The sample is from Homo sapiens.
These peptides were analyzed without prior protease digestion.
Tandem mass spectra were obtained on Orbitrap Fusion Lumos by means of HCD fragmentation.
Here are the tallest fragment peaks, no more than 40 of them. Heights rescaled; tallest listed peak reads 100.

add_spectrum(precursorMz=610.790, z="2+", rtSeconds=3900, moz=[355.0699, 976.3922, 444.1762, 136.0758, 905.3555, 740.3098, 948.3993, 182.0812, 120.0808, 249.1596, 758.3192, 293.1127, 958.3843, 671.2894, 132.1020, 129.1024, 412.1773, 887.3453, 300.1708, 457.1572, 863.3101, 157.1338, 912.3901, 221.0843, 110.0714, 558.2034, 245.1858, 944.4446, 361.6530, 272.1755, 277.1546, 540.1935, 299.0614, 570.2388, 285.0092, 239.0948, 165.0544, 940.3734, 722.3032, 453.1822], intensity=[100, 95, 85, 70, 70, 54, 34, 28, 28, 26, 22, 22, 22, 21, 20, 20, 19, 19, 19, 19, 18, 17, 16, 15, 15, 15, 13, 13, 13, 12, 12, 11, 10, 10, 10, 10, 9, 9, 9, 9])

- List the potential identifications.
  LPEDDTSM[Oxidation]AIL
Match confidence: high

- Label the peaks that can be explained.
  132.10 [y1], 245.19 [y2], 457.16 [PEDD internal], 558.20 [PEDDT internal], 570.24 [b5], 671.29 [b6], 740.31 [b7-H2O], 758.32 [b7], 887.35 [b8-H2O], 905.36 [b8], 912.39 [b9-CH4SO], 948.40 [a9], 958.38 [b9-H2O], 976.39 [b9]

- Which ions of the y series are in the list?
  y1 and y2.

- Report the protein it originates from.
  cGMP-dependent 3',5'-cyclic phosphodiesterase (PDE2A, O00408), residues 610 to 620.